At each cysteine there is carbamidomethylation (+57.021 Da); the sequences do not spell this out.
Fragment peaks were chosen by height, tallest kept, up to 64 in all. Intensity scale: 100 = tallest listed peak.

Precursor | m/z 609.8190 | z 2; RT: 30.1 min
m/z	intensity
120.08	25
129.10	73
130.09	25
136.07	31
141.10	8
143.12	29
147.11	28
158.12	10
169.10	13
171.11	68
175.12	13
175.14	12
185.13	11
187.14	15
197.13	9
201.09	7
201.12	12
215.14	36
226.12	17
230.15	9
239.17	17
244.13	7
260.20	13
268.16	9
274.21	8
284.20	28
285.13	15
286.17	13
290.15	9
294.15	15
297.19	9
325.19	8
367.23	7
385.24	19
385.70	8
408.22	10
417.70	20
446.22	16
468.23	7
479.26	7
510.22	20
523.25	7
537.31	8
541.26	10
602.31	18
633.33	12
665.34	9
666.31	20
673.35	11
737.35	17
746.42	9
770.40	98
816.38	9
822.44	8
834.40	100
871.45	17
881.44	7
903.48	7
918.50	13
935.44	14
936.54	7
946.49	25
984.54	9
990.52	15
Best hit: VALTPAGVSEM(ox)K - 99%
Mods: oxidation on M11
Calculated mass: 1217.6326 Da
Error: -7.5 ppm
Explained intensity: 64%
Bonds covered: 8 of 11
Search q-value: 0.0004
Protein: Alanine dehydrogenase (Fjoh_0022, A5FP13)
Protein positions: 16-27
Order not fixed by the main ion series: V1-A2, G7-V8, S9-E10
Fragment ions:
129.10,y1-H2O
130.09,y1-NH3
143.12,a2
147.11,y1
171.11,b2
226.12,PAG internal
230.15,y2-CH4SO
244.13,GVS internal
268.16,ALT-H2O internal
284.20,b3
286.17,ALT internal
294.15,y2
325.19,PAGV internal
367.23,b4-H2O
385.24,b4
385.70,y8-CH4SO++
417.70,y8++
446.22,y4-CH4SO
468.23,y9++
510.22,y4
541.26,PAGVSE internal
602.31,y6-CH4SO
666.31,y6
673.35,y7-CH4SO
737.35,y7
770.40,y8-CH4SO
816.38,y8-H2O
834.40,y8
871.45,y9-CH4SO
935.44,y9
984.54,y10-CH4SO

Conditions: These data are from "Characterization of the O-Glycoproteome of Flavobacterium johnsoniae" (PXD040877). Source species: Flavobacterium johnsoniae UW101. Sample conditions: strain: UW101; material: soluble fraction; extract: SDS-PAGE gel bands, trypsin digest. enzyme=trypsin. Instrument used: Orbitrap Fusion Lumos.